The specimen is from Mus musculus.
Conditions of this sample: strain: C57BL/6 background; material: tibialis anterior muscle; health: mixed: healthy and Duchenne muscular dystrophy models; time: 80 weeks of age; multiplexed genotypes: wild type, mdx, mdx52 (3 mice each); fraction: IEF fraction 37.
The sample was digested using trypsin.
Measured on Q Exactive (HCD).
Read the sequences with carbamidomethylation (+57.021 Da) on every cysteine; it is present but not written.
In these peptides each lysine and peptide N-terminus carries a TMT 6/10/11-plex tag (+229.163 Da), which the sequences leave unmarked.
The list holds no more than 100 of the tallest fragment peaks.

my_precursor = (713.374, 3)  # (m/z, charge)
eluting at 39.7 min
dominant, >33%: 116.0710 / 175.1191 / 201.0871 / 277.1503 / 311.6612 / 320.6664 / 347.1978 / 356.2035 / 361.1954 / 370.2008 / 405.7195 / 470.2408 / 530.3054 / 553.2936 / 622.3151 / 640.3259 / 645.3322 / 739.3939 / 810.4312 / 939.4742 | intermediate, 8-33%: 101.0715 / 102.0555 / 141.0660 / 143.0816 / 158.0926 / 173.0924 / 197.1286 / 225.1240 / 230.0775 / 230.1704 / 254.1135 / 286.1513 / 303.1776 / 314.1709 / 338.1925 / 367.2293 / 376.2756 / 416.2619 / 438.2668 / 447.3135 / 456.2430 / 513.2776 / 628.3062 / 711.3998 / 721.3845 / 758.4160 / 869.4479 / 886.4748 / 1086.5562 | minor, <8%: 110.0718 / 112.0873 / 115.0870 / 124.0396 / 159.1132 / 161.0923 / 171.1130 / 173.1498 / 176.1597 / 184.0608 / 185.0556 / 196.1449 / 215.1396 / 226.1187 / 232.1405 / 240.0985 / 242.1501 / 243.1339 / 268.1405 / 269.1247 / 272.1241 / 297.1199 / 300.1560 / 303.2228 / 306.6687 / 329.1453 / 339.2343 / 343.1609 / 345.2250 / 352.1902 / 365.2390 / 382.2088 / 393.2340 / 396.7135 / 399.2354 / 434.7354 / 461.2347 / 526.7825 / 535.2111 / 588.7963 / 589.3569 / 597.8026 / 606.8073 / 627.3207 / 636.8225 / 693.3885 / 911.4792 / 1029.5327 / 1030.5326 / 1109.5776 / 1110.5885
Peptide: HADSVAELGE(+14.02)QIDNLQR - 90%
Mods: methylation on E10; Formula: C87[13C]4H149N26[15N]O32; Monoisotopic mass: 2137.0966 Da; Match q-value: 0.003; Observed mass: 2137.100 Da
Fragment matches: 101.0715 [imm. Q], 102.0555 [imm. E], 110.0718 [imm. H], 112.0873 [imm. R-NH3], 158.0926 [y1-NH3], 171.1130 [internal VA], 173.0924 [internal AE-CO], 175.1191 [y1], 201.0871 [internal AE], 215.1396 [internal EL-CO], 225.1240 [internal EL-H2O], 230.0775 [internal DN], 230.1704 [cleaved tag], 242.1501 [internal QI], 243.1339 [internal EL], 254.1135 [internal E(+14.02)Q-H2O], 272.1241 [internal E(+14.02)Q], 277.1503 [b3++], 286.1513 [y2-NH3], 300.1560 [internal VAE], 303.1776 [y2], 311.6612 [b4-H2O++], 314.1709 [internal AEL], 320.6664 [b4++], 329.1453 [internal GE(+14.02)Q], 339.2343 [a1], 343.1609 [internal IDN], 361.1954 [b5-H2O++], 367.2293 [b1], 370.2008 [b5++], 396.7135 [b6-H2O++], 399.2354 [y3-NH3], 405.7195 [b6++], 416.2619 [y3], 434.7354 [y7-H2O++], 438.2668 [b2], 456.2430 [internal IDNL], 461.2347 [b7-H2O++], 470.2408 [b7++], 513.2776 [y4-NH3], 526.7825 [b8++], 530.3054 [y4], 553.2936 [b3], 622.3151 [b4-H2O], 627.3207 [y5-H2O], 628.3062 [y5-NH3], 640.3259 [b4], 645.3322 [y5], 711.3998 [a5], 721.3845 [b5-H2O], 739.3939 [b5], 758.4160 [y6], 810.4312 [b6], 869.4479 [y7-NH3], 886.4748 [y7], 911.4792 [a7], 939.4742 [b7], 1029.5327 [y8], 1030.5326 [y8 isotope], 1086.5562 [y9], 1109.5776 [b9], 1110.5885 [b9 isotope]